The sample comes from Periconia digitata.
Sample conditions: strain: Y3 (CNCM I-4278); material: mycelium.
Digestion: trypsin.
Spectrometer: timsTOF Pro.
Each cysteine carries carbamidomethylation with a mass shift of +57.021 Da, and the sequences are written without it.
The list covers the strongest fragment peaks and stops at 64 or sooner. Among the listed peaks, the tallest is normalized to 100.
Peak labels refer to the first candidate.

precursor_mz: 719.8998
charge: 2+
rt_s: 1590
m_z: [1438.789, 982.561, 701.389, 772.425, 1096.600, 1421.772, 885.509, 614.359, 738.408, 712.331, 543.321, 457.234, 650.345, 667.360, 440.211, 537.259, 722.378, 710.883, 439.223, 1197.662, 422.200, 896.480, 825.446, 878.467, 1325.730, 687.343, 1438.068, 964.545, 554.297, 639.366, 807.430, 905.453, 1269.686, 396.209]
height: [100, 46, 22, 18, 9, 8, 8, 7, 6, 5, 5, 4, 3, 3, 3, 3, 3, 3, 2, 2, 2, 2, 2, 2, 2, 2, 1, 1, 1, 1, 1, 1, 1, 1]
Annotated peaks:
439.223 b5-H2O
440.211 b5-NH3
457.234 b5
537.259 b6-NH3
543.321 y5
554.297 b6
614.359 y6
650.345 b7-NH3
701.389 y7
710.883 precursor-H2O^2
738.408 b8
772.425 y8
807.430 b9-H2O
825.446 b9
878.467 b10-H2O
885.509 y9
896.480 b10
964.545 y10-H2O
982.561 y10
1096.600 y11
1197.662 y12
1438.789 precursor
Best hit: LGATNPLASAPGTIR (firm)
Calculated mass: 1437.7940 Da | Share of listed intensity explained: 89% | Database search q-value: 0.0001 | Cleavage: one end was not made by the enzyme | Residues whose order the peaks leave open: L1-A3, P11-R15